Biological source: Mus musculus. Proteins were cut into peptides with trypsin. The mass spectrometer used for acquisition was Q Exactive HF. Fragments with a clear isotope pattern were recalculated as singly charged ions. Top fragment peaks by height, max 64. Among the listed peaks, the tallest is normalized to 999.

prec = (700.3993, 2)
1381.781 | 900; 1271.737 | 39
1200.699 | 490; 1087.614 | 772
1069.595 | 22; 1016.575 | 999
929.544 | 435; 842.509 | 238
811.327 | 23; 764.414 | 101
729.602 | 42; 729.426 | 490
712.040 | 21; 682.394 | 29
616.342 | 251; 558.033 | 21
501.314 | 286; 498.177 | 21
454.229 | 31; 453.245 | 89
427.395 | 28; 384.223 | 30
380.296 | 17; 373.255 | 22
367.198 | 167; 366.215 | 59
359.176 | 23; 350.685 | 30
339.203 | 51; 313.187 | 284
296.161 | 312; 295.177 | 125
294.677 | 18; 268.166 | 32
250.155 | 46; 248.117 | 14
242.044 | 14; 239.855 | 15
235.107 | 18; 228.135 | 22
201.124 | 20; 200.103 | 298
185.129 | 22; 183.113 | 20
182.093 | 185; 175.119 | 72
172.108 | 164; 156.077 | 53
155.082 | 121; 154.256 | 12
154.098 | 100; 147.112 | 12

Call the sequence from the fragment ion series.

The neutral mass of the precursor (m/z 700.3993, 2+) is 1398.784 Da.

Here is the y series, read from the C-terminus and starting from water plus a proton (19.018):
y1 175.119: +156.101 = R
y3 373.255: +198.136 = a gap consistent with V + V
y4 501.314: +128.059 = Q
y5 616.342: +115.028 = D
y6 729.426: +113.084 = L/I
y7 842.509: +113.083 = L/I
y8 929.544: +87.035 = S
y9 1016.575: +87.031 = S
y10 1087.614: +71.039 = A
y11 1200.699: +113.085 = L/I
y12 1271.737: +71.038 = A
From the last y ion to the whole peptide (MH+): 128.05 = Q

Stepping through the b ions from the N-terminus, beginning from a proton (1.007):
b2 200.103: +199.096 = maybe A + Q; order not shown
b3 313.187: +113.084 = L/I
b4 384.223: +71.036 = A

The steps fix QALASSLLDQ<gap 198.136>R, where a mass stands for residues that they leave open. I and L are not distinguished.

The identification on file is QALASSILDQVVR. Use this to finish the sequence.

VV accounts for the 198.136 gap (calc. 198.137).
Total: 1398.783 Da calculated, 1398.784 Da from the precursor.

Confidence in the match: 0.99
Assigned peaks: y1 +R 175.12, y3 +VV 373.26, y4 +Q 501.31, y5 +D 616.34, y6 +L 729.43, y7 +I 842.51, y8 +S 929.54, y9 +S 1016.58, y10 +A 1087.61, y11 +L 1200.70, y12 +A 1271.74, b2 +QA 200.10, b3 +L 313.19, b4 +A 384.22, y10-H2O 1069.60, b2-H2O 182.09, b3-H2O 295.18, b3-NH3 296.16, b4-H2O 366.22, b4-NH3 367.20, b5-H2O 453.25, b5-NH3 454.23, a2 172.11, int(SI-H2O) 183.11, int(AL) 185.13, int(SI) 201.12, int(QV) 228.14